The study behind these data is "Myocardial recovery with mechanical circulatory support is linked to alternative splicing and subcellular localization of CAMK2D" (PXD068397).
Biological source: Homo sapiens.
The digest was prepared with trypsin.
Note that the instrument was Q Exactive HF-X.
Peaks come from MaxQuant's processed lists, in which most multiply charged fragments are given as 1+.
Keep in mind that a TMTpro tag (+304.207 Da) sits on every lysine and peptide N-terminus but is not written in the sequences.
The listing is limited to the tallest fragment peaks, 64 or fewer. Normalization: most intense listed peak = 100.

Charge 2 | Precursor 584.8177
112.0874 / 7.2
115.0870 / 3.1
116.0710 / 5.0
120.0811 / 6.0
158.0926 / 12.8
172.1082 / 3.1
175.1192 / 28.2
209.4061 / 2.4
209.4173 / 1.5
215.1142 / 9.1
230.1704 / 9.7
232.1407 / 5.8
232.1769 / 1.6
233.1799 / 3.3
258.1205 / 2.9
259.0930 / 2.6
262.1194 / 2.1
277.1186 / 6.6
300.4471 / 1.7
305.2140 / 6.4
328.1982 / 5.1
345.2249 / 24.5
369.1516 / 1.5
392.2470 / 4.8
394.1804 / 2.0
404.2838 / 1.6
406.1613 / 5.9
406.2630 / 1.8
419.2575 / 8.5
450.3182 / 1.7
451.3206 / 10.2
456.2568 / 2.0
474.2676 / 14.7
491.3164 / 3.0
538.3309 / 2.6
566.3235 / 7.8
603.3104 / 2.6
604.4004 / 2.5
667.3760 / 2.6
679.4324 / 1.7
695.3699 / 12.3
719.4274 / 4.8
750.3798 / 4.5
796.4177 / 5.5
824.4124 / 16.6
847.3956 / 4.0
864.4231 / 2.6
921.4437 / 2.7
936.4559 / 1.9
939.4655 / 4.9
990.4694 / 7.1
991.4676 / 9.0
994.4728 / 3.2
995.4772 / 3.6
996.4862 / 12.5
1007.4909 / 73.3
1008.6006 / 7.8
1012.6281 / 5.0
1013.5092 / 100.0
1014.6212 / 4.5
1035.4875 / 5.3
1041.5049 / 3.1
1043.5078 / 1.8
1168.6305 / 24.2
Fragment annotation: 175.1192: y1 +R; 232.1407: y2 +G; 345.2249: y3 +L; 474.2676: y4 +E; 603.3104: y5 +E; 750.3798: y6 +F; 419.2575: b1 +N; 566.3235: b2 +F; 695.3699: b3 +E; 824.4124: b4 +E; 158.0926: y1-NH3; 215.1142: y2-NH3; 328.1982: y3-NH3; 456.2568: y4-H2O; 538.3309: a2; 667.3760: a3; 796.4177: a4; 1168.6305: prec; 406.1613: int FEE; 112.0874: immonium R-NH3; 120.0811: immonium F; 305.2140: tag ion
Likeliest peptide: NFEELGR - 0.99
Error: -0.0 ppm; Explained intensity: 39%; Cleavages seen: 6 of 6; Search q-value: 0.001; Taxon: Homo sapiens; Residues whose order the peaks leave open: none